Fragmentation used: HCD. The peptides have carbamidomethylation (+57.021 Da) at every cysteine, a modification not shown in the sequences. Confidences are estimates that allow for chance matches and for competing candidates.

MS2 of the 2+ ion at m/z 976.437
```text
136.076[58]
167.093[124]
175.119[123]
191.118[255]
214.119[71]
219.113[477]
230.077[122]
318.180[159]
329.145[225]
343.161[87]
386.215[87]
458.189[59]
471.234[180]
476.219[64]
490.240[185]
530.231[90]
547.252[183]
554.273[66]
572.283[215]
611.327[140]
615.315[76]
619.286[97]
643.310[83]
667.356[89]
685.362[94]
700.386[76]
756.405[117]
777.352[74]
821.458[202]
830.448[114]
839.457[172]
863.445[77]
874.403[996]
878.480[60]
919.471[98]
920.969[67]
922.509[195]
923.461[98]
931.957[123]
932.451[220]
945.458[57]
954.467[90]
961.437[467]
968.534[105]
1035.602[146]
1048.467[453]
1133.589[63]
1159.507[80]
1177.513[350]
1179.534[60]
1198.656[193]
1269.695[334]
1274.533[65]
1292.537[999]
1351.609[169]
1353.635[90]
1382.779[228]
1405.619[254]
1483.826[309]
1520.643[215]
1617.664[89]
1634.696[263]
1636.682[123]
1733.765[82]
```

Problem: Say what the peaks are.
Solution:
ion	m/z
y1 +R	175.119
y3 +WE	490.240
y4 +E	619.286
y6 +GT	777.352
y7 +P	874.403
y8 +S	961.437
y9 +S	1048.467
y10 +E	1177.513
y11 +D	1292.537
y12 +I	1405.619
y13 +D	1520.643
y14 +N	1634.696
y15 +V	1733.765
b2 +AF	219.113
b3 +V	318.180
b5 +ND	547.252
y10-H2O	1159.507
y11-H2O	1274.533
y14-NH3	1617.664
b5-NH3	530.231
b6-NH3	643.310
a2	191.118
int. VN	214.119
int. ND	230.077
int. VND	329.145
int. NDI	343.161
int. NDID	458.189

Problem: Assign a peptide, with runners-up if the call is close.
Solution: AFVNDIDESSPGTEWER, 0.99

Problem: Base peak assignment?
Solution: Peak at m/z 1292.537, assigned y11: the last 11 residues (DESSPGTEWER), charge 1+.

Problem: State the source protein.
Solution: Clathrin light chain A (CLTA, P09496), residues 197 to 213.

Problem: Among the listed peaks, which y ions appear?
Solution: y1, y3, y4, y6, y7, y8, y9, y10, y11, y12, y13, y14 and y15.